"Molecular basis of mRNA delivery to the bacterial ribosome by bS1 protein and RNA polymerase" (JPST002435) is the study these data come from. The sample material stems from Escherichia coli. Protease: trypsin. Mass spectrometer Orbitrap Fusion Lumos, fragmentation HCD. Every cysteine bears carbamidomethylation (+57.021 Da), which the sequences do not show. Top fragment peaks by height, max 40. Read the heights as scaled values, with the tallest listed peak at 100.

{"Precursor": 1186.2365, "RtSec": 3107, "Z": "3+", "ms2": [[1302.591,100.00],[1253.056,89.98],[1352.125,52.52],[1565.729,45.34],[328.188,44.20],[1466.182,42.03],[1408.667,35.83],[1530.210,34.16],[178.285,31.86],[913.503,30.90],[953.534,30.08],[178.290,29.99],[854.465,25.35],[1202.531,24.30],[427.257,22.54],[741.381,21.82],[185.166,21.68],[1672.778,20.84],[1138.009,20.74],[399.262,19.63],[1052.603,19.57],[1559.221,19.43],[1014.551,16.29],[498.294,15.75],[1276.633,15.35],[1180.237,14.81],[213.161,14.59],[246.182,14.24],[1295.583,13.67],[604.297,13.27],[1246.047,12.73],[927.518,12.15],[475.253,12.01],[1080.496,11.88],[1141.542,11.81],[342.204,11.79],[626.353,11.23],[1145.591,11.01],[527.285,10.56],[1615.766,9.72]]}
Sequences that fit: no confident match
Neutral mass: 3555.688 Da